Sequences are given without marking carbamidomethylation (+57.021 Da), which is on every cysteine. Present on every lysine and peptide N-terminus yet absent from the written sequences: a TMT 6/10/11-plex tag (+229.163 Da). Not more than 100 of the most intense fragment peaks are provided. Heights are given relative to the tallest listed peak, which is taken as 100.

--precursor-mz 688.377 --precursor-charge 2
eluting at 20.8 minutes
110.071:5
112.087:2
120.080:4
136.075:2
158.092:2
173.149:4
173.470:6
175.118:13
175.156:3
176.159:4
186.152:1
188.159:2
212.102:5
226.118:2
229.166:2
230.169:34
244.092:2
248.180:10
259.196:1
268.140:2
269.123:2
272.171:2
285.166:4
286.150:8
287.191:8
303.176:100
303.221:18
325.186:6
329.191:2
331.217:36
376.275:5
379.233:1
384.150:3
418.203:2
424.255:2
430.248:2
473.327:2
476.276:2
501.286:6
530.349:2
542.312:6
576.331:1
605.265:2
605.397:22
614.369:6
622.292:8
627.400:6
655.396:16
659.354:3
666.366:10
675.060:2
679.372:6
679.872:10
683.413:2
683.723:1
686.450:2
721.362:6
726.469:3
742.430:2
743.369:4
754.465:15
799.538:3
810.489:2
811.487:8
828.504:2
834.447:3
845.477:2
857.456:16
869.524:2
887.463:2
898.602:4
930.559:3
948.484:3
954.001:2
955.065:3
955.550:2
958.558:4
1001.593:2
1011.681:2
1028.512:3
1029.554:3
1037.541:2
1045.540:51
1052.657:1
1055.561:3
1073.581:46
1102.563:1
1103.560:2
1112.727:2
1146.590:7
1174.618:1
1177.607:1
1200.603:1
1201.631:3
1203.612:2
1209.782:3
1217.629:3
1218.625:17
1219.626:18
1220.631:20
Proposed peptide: TPNLVGFDQR 99%
Formula: C58[13C]4H99N16[15N]O18 | Calculated mass: 1374.7459 Da | Bond coverage: 9 of 9 | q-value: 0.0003 | Species: Chaetomium thermophilum | Observed mass: 1374.739 Da | Stretches of unproven order: none
Peak identities: {"112.087": "Imm-R-NH3", "120.080": "Imm-F", "158.092": "y1-NH3", "175.118": "y1", "212.102": "internal PN", "230.169": "whole tag", "244.092": "internal DQ", "285.166": "y2-H2O", "286.150": "y2-NH3", "303.176": "y2", "303.221": "a1", "325.186": "internal PNL", "331.217": "b1", "418.203": "y3", "424.255": "internal PNLV", "542.312": "b3", "605.265": "y5-NH3", "622.292": "y5", "627.400": "a4", "655.396": "b4", "679.372": "precursor-H2O²⁺", "679.872": "precursor-NH3²⁺", "721.362": "y6", "726.469": "a5", "754.465": "b5", "811.487": "b6", "834.447": "y7", "930.559": "a7", "948.484": "y8", "958.558": "b7", "1028.512": "y9-NH3", "1045.540": "y9", "1055.561": "b8-H2O", "1073.581": "b8", "1201.631": "b9"}

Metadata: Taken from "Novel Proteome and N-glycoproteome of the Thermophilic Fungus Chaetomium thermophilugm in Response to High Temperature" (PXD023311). Derived from Thermochaetoides thermophila. Experimental condition: strain: CGMCC 3.17990; material: mycelium; medium: CCM medium; time: 3 days growth; temperature: 30, 50 and 55 °C mixed in one TMT set; fraction: 11. Digestion was done with trypsin. Precursors were fragmented using HCD; instrument: Q Exactive Plus.